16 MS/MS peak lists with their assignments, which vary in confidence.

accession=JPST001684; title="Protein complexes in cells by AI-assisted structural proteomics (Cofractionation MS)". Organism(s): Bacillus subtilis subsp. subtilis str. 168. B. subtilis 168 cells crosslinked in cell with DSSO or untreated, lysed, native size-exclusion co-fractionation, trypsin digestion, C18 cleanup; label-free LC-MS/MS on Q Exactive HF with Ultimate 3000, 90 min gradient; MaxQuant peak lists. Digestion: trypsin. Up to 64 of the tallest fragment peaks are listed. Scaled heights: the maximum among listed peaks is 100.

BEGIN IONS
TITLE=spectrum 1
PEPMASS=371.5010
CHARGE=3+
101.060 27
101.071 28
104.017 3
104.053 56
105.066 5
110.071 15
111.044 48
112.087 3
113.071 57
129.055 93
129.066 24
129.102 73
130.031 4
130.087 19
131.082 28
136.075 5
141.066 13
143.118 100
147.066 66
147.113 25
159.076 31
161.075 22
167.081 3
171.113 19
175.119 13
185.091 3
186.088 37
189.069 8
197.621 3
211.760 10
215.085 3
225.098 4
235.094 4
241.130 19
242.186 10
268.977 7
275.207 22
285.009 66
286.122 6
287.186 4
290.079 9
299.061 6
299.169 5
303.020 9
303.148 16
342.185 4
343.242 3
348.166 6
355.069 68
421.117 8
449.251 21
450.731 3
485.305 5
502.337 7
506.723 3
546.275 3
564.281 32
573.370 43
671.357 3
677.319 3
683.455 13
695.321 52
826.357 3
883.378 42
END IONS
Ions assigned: y1-H2O 129.102; imm. M 104.053; y5 695.321; y7 883.378; int GAG 186.088; y4 564.281; b2 159.076; a2 131.082; y1 147.113; y2 275.207; y3 449.251; y1-NH3 130.087; b2-H2O 141.066; y5(2+) 348.166; y6 826.357; y4-H2O 546.275; y5-H2O 677.319
Matches:
* TGAGMMDC[+71.0371]KK 0.90
Protein match: Elongation factor Ts (tsf, P80700) | Species: Bacillus subtilis

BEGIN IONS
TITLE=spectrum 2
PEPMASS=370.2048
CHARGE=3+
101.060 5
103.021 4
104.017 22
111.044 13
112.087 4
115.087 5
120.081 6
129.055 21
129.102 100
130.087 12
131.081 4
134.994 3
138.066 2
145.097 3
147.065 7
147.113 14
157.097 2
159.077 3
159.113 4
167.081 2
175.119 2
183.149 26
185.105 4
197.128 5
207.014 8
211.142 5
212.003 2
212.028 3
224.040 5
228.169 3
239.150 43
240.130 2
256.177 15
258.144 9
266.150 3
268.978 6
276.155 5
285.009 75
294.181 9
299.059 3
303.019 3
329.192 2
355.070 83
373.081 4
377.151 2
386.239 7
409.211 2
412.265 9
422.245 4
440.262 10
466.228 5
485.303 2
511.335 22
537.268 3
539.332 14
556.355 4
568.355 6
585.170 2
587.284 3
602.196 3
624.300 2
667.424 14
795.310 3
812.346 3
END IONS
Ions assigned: y1-H2O 129.102; y1 147.113; y1-NH3 130.087; y2 294.181; b4 386.239; imm. F 120.081; y4 466.228; y5 537.268; y6 624.300; b5 485.303; y3 409.211
Matches:
* KSAVVSAGDFK 0.90
Molecular formula: C49H81N13O16 | Protein match: Large ribosomal subunit protein bL35 (rpmI, P55874) | Species: Bacillus subtilis

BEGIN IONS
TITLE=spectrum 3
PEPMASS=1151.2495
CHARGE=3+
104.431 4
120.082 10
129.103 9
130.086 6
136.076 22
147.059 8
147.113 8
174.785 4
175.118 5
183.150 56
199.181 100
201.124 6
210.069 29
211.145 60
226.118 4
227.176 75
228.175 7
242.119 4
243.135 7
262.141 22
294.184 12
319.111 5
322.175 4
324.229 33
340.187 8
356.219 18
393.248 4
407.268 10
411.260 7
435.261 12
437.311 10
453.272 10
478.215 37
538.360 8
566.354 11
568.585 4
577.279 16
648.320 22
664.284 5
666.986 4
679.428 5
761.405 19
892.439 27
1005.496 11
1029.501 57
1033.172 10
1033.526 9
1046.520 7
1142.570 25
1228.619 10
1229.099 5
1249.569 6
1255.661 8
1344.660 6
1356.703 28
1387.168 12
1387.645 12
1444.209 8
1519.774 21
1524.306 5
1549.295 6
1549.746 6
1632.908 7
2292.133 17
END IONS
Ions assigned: a2 199.181; b2 227.176; int PL 211.145; y9 1029.501; int PL-CO 183.150; y4 478.215; int PLL 324.229; y12 1356.703; y8 892.439; y10 1142.570; y6 648.320; imm. Y 136.076; y2 262.141; y13 1519.774; y7 761.405; b3 356.219; y20 2292.133; y5 577.279; y24(2+) 1387.168; b4-H2O 435.261; b5 566.354; b4 453.272; y1-H2O 129.103; int IEP 340.187; y11 1255.661; y1 147.113; a5 538.360; int IE 243.135; y18(2+) 1046.520; int PLLS 411.260; y1-NH3 130.086; int LS 201.124; b6 679.428; int IEP-H2O 322.175
Matches:
* LIEPLLSGC[+71.0371]YTVEDNTLYTLLHMLAVSEDK 0.90
Protein match: Probable D-serine dehydratase (dsdA, P54555) | Species: Bacillus subtilis

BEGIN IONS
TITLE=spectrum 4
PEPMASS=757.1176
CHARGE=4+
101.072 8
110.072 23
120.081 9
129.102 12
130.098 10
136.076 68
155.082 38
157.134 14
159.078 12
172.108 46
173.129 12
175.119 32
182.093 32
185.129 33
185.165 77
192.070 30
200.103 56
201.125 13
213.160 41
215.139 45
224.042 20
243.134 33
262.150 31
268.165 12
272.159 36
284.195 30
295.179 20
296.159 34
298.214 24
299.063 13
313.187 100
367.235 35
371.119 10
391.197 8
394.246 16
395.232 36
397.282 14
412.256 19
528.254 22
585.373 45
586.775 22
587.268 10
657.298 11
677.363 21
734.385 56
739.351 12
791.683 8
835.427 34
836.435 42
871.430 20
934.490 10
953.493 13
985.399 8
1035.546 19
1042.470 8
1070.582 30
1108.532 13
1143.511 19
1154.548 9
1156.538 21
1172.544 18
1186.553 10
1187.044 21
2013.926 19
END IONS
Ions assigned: b3 313.187; b2 200.103; a2 172.108; b4-NH3 395.232; b3-NH3 296.159; b2-H2O 182.093; y1 175.119; y2 262.150; int ALV 284.195; imm. H 110.072; y10(2+) 586.775; y4 528.254; y22(2+) isotope 1187.044; y7 871.430; b3-H2O 295.179; y18 2013.926; b4 412.256; y10 1172.544; b4-H2O 394.246; int ALVI 397.282; y5 657.298; y22(2+) 1186.553; imm. F 120.081; y22-CH4SO(2+) 1154.548; a1 101.072; y3 391.197
Matches:
* QALVIEGSDVLANHFGMAPGM(+15.99)LTEHESR 0.85
Molecular formula: C129H205N37O43S2 | Protein match: Putative competence-damage inducible protein (cinA, P46323) | Species: Bacillus subtilis

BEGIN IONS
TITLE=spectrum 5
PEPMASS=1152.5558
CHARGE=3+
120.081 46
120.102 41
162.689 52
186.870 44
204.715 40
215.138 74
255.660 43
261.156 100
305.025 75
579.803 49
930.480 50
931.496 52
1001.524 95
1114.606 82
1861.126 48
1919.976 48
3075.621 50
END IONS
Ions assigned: y2 261.156; y9 1001.524; y10 1114.606; a2 215.138; y8 930.480; imm. F 120.081
Matches:
* IEQADPAVHLLMSEDSFEAEELAAEIDQLNK 0.60

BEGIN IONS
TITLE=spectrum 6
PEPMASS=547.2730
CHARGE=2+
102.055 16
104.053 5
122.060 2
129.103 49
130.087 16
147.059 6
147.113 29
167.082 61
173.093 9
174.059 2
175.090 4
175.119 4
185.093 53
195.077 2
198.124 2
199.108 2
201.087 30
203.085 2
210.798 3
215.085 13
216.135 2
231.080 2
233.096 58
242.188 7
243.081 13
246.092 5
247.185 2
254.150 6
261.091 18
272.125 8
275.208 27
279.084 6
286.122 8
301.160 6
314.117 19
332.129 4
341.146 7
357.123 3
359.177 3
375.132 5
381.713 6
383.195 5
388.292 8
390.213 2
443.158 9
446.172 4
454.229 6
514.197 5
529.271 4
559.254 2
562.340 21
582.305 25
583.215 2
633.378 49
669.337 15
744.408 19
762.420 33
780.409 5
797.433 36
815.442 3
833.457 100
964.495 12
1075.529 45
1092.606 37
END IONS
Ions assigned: y7 833.457; a2 233.096; y1-H2O 129.103; y5 633.378; y6 762.420; int AE 201.087; y1 147.113; y2 275.208; y4 562.340; y6-H2O 744.408; b3-H2O 314.117; b2 261.091; y1-NH3 130.087; a1 102.055; b2-H2O 243.081; y8 964.495; b4-H2O 443.158; int AE-CO 173.093; y3 388.292; int AEA 272.125; int IK 242.188; y6(2+) 381.713; imm. M 104.053; int AC[+71.0371] 246.092; b5-H2O 514.197; int EAC[+71.0371] 375.132; int AEAC[+71.0371] 446.172; b3 332.129; int MA-CO 175.090; int AC[+71.0371]I 359.177; y7-H2O 815.442; int EAC[+71.0371]-H2O 357.123; int MA 203.085
Matches:
* EMAEAC[+71.0371]IKK 0.90
Protein match: DNA polymerase/3'-5' exonuclease PolX (polX, P94544) | Species: Bacillus subtilis

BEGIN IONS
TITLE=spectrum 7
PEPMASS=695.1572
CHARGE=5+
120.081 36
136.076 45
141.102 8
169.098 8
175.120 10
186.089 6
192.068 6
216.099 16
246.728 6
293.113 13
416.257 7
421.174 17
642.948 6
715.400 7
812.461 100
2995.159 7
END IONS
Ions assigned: y7 812.461; imm. Y 136.076; imm. F 120.081; int YEQ 421.174; b2 216.099; int YE 293.113; y1 175.120; int PA-CO 141.102; int PA 169.098; y6 715.400; y3 416.257
Matches:
* SQSSNDTFPTAMHVAAVLAVYEQLVPALDQLR 0.60

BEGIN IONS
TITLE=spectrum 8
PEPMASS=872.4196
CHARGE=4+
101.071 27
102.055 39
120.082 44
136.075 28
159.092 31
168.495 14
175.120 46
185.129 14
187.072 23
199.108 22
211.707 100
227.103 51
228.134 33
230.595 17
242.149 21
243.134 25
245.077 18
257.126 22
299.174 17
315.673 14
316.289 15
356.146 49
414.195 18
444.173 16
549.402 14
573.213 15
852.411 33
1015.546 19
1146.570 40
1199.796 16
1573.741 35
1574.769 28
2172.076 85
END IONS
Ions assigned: y18 2172.076; int PEE 356.146; y1 175.120; imm. F 120.082; y9 1146.570; imm. E 102.055; b2 187.072; y8 1015.546; b4 414.195; int AIN 299.174
Matches:
* DAINMVEAGADEVPEEIMLEAIMFGHEEIKR 0.60

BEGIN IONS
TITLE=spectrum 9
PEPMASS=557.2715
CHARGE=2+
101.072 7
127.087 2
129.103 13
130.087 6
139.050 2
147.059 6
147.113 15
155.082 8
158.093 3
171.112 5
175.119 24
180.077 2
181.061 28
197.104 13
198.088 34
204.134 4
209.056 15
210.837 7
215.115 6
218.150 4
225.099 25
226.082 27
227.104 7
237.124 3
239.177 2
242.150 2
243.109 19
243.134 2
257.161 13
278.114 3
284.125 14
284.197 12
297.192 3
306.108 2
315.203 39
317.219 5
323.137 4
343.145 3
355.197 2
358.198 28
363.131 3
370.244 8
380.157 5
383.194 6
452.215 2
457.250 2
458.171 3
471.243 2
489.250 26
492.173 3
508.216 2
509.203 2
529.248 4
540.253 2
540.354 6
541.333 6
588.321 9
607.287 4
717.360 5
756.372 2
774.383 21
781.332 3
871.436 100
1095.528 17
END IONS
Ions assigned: y8 871.436; y3 315.203; b2-NH3 226.082; y4 489.250; b2-H2O 225.099; y7 774.383; b2 243.109; y1 147.113; int PGE 284.125; y1-H2O 129.103; y5 588.321; int PG 155.082; a1 101.072; y1-NH3 130.087; int PGEV 383.194; a2 215.115; y6 717.360; b4-NH3 380.157; b6-H2O 607.287; y2 218.150; b3-NH3 323.137; int C[+71.0371]PA 343.145; b7-H2O 781.332; y3-H2O 297.192; int PG-CO 127.087; y7-H2O 756.372; b5-NH3 509.203; b5-H2O 508.216; y4-H2O 471.243
Matches:
* QNPGEVC[+71.0371]PAK 0.90
Protein match: Alkyl hydroperoxide reductase C (ahpC, P80239) | Species: Bacillus subtilis

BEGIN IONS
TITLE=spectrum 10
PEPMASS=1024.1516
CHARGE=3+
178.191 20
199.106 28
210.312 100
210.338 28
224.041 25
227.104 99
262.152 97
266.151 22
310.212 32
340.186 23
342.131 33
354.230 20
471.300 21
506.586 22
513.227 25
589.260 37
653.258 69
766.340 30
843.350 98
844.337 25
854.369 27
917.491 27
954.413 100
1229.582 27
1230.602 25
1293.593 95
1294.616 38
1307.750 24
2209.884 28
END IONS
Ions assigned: y8 954.413; y2 262.152; y11 1293.593; y5 653.258; y5-CH4SO 589.260; int DPE 342.131; b3-H2O 310.212; y6 766.340; b8-H2O 917.491; int PSVND 513.227; int PEI 340.186
Matches:
* LLTYLTTEPSVNDSQDPEITSIEM(+15.99)DSR 0.60

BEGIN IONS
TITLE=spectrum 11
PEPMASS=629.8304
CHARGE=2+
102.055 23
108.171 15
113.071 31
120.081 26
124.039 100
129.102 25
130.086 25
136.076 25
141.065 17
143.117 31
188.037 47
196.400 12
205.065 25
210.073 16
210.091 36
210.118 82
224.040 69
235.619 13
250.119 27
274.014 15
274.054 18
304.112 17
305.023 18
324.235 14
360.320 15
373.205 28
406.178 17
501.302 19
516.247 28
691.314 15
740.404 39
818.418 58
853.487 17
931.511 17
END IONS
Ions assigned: y6 740.404; a2 250.119; imm. Y 136.076; b3 406.178; y7 853.487
Matches:
* NYQISHDILR 0.60

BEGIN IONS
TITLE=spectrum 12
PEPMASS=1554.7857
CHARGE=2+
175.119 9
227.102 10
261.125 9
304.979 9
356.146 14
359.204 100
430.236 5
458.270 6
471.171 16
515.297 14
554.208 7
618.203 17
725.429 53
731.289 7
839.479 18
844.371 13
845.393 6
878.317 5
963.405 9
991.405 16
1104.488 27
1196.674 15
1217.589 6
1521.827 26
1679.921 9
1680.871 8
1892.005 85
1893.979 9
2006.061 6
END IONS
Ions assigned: y3 359.204; y18 1892.005; y7 725.429; b9 1104.488; y14 1521.827; y8 839.479; int PEEDM(+15.99) 618.203; int PEED 471.171; y11 1196.674; int PEE 356.146; y5 515.297; b7 844.371; int PE 227.102; int PY 261.125; y16 1679.921; y1 175.119; b10 1217.589; y4 458.270
Matches:
* ILPEEDM(+15.99)PYLPDGTPIDIMLNPLGVPSR 0.90
Molecular formula: C139H222N32O44S2 | Protein match: DNA-directed RNA polymerase subunit beta (rpoB, P37870) | Species: Bacillus subtilis

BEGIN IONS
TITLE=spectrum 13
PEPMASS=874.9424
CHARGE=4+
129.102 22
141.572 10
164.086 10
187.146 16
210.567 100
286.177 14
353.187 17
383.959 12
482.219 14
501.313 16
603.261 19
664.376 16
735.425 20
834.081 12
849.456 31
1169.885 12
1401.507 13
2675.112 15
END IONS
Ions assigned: y7 849.456; y6 735.425; b3 353.187; y5 664.376; y4 501.313; b4 482.219
Matches:
* (-17.03)-QLQEYPGVKDAVVVADRHESGDASINAYLVNR 0.60

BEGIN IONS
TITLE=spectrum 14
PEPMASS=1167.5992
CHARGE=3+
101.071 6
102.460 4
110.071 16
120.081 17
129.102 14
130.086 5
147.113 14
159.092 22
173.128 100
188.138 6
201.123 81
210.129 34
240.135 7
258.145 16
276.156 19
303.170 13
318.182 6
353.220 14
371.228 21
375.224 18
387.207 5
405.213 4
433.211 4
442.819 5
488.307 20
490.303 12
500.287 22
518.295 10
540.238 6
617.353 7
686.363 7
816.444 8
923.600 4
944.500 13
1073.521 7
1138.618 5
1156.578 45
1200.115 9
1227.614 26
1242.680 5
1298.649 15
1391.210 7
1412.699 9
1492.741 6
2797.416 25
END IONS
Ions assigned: a2 173.128; b2 201.123; y10 1156.578; y11 1227.614; y26 2797.416; b5-H2O 500.287; imm. W 159.092; b4 371.228; y4 488.307; y2 276.156; y3 375.224; imm. F 120.081; y2-H2O 258.145; imm. H 110.071; y12 1298.649; y1-H2O 129.102; b4-H2O 353.220; y1 147.113; y8 944.500; a5 490.303; b5 518.295; y13 1412.699; y7 816.444; int AAP 240.135; b6-H2O 686.363; y5 617.353; imm. Q 101.071; int PDQAQ 540.238; int LGF 318.182; y1-NH3 130.086
Matches:
* TVLGFWGVQDLHTVVIEGHNAAPDQAQEIVEK 0.90
Molecular formula: C157H242N42O49 | Protein match: FMN-dependent NADH:quinone oxidoreductase 1 (azoR1, O35022) | Species: Bacillus subtilis

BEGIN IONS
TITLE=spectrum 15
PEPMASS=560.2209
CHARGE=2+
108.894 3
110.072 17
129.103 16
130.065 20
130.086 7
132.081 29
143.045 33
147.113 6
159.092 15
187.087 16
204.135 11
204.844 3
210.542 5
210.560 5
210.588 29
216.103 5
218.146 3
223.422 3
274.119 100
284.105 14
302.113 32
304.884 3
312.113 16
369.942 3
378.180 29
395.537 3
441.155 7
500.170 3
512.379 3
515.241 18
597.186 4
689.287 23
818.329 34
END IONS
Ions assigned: a2 274.119; y6 818.329; b2 302.113; y3 378.180; y5 689.287; y4 515.241; imm. H 110.072; y1-H2O 129.103; int C[+71.0371]H 312.113; imm. W 159.092; b2-H2O 284.105; y2 204.135; int EC[+71.0371]H 441.155; y1-NH3 130.086; y1 147.113
Matches:
* DWEC[+71.0371]HC[+71.0371]GK 0.90
Protein match: DNA-directed RNA polymerase subunit beta' (rpoC, P37871) | Species: Bacillus subtilis

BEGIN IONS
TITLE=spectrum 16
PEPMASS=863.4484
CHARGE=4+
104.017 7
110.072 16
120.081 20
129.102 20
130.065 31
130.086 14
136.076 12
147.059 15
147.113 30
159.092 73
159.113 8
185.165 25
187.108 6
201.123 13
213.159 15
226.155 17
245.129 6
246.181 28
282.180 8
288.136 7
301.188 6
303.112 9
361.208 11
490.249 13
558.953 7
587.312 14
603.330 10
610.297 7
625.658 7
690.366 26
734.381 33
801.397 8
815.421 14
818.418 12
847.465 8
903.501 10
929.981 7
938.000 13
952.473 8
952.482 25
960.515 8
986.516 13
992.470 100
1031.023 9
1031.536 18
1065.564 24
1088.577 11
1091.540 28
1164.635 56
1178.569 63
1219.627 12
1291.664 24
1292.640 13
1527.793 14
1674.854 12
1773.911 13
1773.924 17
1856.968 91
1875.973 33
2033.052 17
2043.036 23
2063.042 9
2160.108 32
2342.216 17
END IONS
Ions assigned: y8 992.470; b16-H2O 1856.968; imm. W 159.092; y10 1178.569; b10 1164.635; b18 2160.108; y1 147.113; y9 1091.540; y2 246.181; y6 690.366; b8 952.482; int IV-CO 185.165; b9 1065.564; y11 1291.664; b17-H2O 2043.036; y1-H2O 129.102; imm. F 120.081; b15 1773.924; b20-H2O 2342.216; imm. H 110.072; int IV 213.159; b13 1527.793; y1-NH3 130.086; b7 815.421; b16(2+) 938.000; int TV 201.123; y4 490.249; y7 818.418; b14 1674.854; y3 361.208; y5 603.330; int C[+71.0371]Q 303.112; b17(2+) 1031.023; y7-NH3 801.397; int SV-CO 159.113; b16(3+) 625.658; int PHEFV 610.297; int TW 288.136; b14(3+) 558.953; int SV 187.108
Matches:
* TIREDTVHIVPHEFVTWVLSVC[+71.0371]QSLEDVK 0.90
Protein match: Penicillin V acylase (yxeI, P54948) | Species: Bacillus subtilis